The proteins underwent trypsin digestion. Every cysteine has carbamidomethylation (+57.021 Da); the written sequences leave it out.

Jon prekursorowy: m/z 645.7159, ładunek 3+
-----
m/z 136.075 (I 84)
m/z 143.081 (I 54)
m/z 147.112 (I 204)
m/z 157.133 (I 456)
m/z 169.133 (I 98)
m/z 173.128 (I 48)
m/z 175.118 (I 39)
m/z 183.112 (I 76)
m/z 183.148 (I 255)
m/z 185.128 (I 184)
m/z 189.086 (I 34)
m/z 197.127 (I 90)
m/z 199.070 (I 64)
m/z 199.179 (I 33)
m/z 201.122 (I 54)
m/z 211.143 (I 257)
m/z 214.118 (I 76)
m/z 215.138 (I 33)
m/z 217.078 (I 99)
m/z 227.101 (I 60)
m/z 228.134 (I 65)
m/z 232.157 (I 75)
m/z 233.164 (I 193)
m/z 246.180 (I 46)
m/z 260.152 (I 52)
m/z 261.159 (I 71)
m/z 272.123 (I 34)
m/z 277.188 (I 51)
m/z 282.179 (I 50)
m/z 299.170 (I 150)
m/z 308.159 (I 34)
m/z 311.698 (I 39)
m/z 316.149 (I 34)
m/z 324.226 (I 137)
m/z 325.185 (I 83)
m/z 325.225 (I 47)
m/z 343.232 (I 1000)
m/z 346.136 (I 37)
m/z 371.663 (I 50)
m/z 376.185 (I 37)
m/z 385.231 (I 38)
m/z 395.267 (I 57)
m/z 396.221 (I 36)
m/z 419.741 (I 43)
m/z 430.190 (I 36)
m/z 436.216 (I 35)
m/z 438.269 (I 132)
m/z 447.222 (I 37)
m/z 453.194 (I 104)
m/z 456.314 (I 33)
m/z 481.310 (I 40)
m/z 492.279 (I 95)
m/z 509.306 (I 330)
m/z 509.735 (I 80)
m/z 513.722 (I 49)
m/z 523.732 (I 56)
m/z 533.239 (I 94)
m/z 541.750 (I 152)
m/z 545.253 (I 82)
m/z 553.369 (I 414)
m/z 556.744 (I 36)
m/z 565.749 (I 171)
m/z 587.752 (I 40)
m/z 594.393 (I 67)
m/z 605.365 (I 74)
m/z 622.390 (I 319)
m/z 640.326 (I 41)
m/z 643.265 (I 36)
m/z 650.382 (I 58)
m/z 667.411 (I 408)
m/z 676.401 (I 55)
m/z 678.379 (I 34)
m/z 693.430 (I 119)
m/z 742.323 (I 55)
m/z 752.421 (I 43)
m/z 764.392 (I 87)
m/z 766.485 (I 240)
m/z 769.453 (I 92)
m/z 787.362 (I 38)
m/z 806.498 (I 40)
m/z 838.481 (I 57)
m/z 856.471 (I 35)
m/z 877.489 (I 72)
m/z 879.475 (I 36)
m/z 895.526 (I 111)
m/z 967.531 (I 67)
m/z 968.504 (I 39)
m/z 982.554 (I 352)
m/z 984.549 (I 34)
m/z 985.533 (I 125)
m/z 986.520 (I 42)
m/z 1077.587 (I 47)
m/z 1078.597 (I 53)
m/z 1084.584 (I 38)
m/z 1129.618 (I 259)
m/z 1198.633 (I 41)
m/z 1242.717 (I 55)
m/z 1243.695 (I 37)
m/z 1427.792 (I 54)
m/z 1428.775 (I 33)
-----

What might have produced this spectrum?
ALPLINALFSEVNPIPVK
Confidence: 0.99

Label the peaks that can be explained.
343.232 is y3; 157.133 is a2; 553.369 is y5; 667.411 is y6; 982.554 is y9; 509.306 is internal PLINA; 622.390 is b6; 1129.618 is y10; 211.143 is internal LP; 183.148 is internal LP-CO; 766.485 is y7; 147.112 is y1; 233.164 is internal LF-CO; 185.128 is b2; 299.170 is internal INA; 324.226 is internal LPL; 438.269 is internal PLIN; 693.430 is b7; 895.526 is y8; 169.133 is internal PV-CO; 197.127 is internal PV; 325.185 is internal NPI; 214.118 is internal VN; 605.365 is b6-NH3; 261.159 is internal LF; 594.393 is a6; 228.134 is internal IN; 650.382 is y6-NH3; 395.267 is b4; 676.401 is b7-NH3; 1242.717 is y11; 1427.792 is y13; 277.188 is y5++; 282.179 is b3; 325.225 is y3-H2O; 246.180 is y2; 806.498 is b8; 430.190 is internal SEVN; 316.149 is internal SEV; 456.314 is y4

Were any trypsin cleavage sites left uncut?
Zero missed sites.

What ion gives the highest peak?
The identity of the m/z 343.232 peak is y3: the last 3 residues (PVK), charge 1+.